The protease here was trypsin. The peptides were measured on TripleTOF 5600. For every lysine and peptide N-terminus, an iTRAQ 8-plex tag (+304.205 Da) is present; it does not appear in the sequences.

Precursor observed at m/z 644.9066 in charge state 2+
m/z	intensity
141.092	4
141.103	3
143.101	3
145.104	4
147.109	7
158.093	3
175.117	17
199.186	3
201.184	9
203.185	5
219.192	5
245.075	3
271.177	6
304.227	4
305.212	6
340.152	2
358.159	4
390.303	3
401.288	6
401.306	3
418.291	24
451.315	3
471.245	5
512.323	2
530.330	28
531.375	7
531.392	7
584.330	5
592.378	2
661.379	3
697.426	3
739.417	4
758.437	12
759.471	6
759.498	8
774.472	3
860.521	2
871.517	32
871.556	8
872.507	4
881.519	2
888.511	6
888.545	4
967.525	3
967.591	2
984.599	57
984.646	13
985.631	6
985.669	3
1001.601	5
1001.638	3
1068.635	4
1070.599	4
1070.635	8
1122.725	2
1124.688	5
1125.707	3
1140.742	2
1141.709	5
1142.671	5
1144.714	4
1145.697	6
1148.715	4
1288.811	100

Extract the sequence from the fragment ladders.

Charge 2+ and m/z 644.9066 put the neutral mass of the precursor at 1287.799 Da.

y series from the C-terminal end, starting value H2O + H+ (19.018):
y1 175.117: +156.099 = R
y3 401.288: +226.171 = possibly L/I + L/I
y4 530.330: +129.042 = E
y6 758.437: +228.107 = a mass that would fit D + L/I, or E + V, or M + P
y7 871.517: +113.080 = L/I
Spacing between the final y ion and MH+: 417.29 = L/I with the terminal +304.21

Take a proton (1.007) as the start and read the b series from the N-terminus:
b1 418.291: +417.284 = L/I with the terminal +304.21
b2 531.375: +113.084 = L/I
b4 759.498: +228.123 = a mass that would fit D + L/I, or E + V
b5 888.545: +129.047 = E
Step from the last b ion to MH+ less water: 382.25 = an unread stretch

From these steps alone: LL{228.123}E{226.171}R. Read L as L or I.

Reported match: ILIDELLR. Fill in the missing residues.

Gap 228.123 -> ID (228.111)
Gap 226.171 -> LL (226.168)
The whole peptide comes to 1287.807 Da, against 1287.799 measured.

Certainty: very strong
Assignments:
m/z 158.09: y1-NH3
m/z 175.12: y1
m/z 271.18: y2-NH3
m/z 305.21: tag ion
m/z 358.16: IDE internal
m/z 390.30: a1
m/z 401.29: y3
m/z 418.29: b1
m/z 471.25: LIDE internal
m/z 512.32: y4-H2O
m/z 530.33: y4
m/z 531.38: b2
m/z 758.44: y6
m/z 759.50: b4
m/z 871.52: y7
m/z 888.55: b5
m/z 1001.60: b6
m/z 1288.81: precursor